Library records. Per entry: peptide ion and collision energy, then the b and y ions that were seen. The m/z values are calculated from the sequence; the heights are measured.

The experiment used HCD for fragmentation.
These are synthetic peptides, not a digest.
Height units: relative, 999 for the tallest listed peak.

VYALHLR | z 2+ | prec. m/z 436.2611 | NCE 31
175.1190	999	y1
263.1390	238	b2
269.6766	40	y4++
288.2030	173	y2
305.1952	80	y5++
334.1761	101	b3
349.2052	34	b6++
386.7269	175	y6++
425.2619	190	y3
538.3460	285	y4
584.3191	66	b5
609.3831	682	y5
772.4464	353	y6

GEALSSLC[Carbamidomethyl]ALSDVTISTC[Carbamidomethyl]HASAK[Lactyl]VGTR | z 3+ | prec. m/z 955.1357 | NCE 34
175.1190	999	y1
187.0713	646	b2
258.1085	782	b3
371.1925	165	b4
780.8936	284	y14++
861.4789	273	y8
998.5378	201	y9
1403.6891	716	y26++
1404.6675	804	b14
1774.8752	353	y16

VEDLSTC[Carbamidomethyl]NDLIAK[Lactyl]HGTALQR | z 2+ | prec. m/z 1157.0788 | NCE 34
175.1190	410	y1
344.1452	796	b3
416.2616	215	y3
645.3679	526	y6
782.4268	999	y7
1053.5800	766	y9

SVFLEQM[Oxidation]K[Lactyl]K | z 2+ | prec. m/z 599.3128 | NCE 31
147.1128	263	y1
187.1077	999	b2
334.1761	489	b3
347.2289	194	y2
376.1864	66	y5++
432.7284	35	y6++
447.2602	79	b4
494.2643	212	y3
506.2626	331	y7++
526.2601	2	b8++
555.7968	9	y8++
576.3028	47	b5
622.3229	209	y4
704.3614	3	b6
751.3655	917	y5
864.4495	557	y6
1011.5179	629	y7